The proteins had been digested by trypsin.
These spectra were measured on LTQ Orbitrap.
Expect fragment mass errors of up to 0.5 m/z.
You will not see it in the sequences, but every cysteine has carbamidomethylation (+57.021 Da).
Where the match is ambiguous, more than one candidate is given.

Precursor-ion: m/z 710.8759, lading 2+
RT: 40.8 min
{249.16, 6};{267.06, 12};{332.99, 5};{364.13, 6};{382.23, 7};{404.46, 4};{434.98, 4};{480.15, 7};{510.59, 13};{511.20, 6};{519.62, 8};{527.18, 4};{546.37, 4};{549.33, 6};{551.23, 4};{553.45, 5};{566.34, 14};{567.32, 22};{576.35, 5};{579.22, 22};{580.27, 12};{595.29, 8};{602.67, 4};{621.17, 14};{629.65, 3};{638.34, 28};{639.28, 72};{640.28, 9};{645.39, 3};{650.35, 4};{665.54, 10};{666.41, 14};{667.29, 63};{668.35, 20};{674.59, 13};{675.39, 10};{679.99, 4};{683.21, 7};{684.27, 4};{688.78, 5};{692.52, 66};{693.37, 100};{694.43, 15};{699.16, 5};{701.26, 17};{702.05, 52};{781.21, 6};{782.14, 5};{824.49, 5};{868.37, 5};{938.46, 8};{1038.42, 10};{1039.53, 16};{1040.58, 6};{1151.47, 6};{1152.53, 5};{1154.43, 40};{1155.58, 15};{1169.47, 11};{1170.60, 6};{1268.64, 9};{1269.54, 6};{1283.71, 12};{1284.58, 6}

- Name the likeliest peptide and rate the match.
  HEDTNLASSTIVK[Label:13C(6)]
Certainty: firm

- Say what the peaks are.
  249.16 = b2-H2O, 267.06 = b2, 364.13 = b3-H2O, 553.45 = y5, 579.22 = b5-H2O, 693.37 = y7-H2O or b6-NH3, 702.05 = parent-H2O(2+), 781.21 = b7, 824.49 = y8, 868.37 = b8, 938.46 = y9, 1038.42 = b10-H2O, 1039.53 = y10, 1040.58 = y10+i, 1151.47 = b11-H2O, 1154.43 = y11, 1155.58 = y11+i, 1169.47 = b11, 1170.60 = b11+i, 1268.64 = b12, 1269.54 = b12+i, 1283.71 = y12, 1284.58 = y12+i

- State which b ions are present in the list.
  b2, b7, b8, b11 and b12.